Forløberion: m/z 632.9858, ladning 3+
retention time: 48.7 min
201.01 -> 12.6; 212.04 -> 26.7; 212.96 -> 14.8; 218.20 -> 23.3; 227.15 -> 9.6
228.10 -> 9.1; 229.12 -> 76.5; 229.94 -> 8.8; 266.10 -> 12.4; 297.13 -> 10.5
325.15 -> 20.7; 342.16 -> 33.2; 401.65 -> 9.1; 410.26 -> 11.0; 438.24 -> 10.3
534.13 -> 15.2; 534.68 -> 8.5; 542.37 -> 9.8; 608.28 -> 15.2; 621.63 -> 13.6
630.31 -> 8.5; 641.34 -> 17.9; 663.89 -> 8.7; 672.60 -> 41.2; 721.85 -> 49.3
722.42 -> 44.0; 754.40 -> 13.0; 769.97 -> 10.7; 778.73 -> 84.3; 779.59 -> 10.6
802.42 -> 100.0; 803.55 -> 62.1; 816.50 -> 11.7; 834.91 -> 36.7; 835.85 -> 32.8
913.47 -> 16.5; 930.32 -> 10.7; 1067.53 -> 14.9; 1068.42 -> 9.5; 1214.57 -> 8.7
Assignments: 218.20 = y2 +AK | 802.42 = y7 | 401.65 = y7²⁺ | 1067.53 = y9 +HQ | 534.13 = y9²⁺ | 1214.57 = y10 +F | 608.28 = y10²⁺ | 672.60 = y11²⁺ +E | 721.85 = y12²⁺ +V | 778.73 = y13²⁺ +L | 834.91 = y14²⁺ +L | 229.12 = b2 +NN | 342.16 = b3 +L | 913.47 = y8-NH3 | 212.04 = b2-NH3 | 325.15 = b3-NH3 | 438.24 = b4-NH3 | 803.55 = y7 M+1 | 1068.42 = y9 M+1
Suggested sequence: NNLLVEFHQPQTEEAK 99%
Modified residues: none | Monoisotopic mass: 1895.9377 Da | Precursor mass error: -1.1 ppm | Bonds covered: 8 of 15 | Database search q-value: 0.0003 | Observed mass: 1895.936 Da | Residues whose order the peaks leave open: H8-Q9, P10-E14, A15-K16

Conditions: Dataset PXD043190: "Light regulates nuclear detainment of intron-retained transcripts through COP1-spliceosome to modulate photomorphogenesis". Sample: Arabidopsis thaliana. Recorded for this sample: genotype: DCS5 overexpression (YFP tag); treatment: immunoprecipitation bait DCS5 (YFP tag). Proteins were cut into peptides with trypsin. The peptide ions were fragmented by HCD; the mass spectrometer was Orbitrap Fusion. Expect fragment mass errors of up to 0.5 m/z.